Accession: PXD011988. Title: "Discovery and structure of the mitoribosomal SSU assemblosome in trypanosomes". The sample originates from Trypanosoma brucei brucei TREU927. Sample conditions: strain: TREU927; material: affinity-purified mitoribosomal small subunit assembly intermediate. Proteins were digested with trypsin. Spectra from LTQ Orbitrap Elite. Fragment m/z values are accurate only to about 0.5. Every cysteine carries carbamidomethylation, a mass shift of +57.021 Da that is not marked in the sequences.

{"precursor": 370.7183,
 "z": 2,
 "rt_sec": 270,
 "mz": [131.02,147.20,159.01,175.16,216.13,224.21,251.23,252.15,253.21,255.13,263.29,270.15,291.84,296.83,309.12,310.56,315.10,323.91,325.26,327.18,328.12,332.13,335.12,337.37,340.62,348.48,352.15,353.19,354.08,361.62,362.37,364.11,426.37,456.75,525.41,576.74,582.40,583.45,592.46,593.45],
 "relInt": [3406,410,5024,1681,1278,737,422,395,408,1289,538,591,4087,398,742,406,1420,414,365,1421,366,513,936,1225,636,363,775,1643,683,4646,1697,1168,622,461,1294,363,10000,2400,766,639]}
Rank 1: SAGPLPAK
Posterior probability: 99%
Modified residues: none; Molecular formula: C33H57N9O10; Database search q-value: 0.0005; From protein: Uncharacterized protein (Tb08.28L1.130, Q57YZ6); Protein positions: 761-768; Species: Trypanosoma brucei; Measured neutral mass: 739.422 Da; Order taken from the database: P4-L5, P6-A7
Peak labels: a2 (131.02) | y1 (147.20) | b2 (159.01) | b3 (216.13) | y6(2+) (291.84) | y3 (315.10) | y7(2+) (327.18) | p-18(2+) (361.62) | b5 (426.37) | y5 (525.41) | y6 (582.40) | y6 isotope (583.45)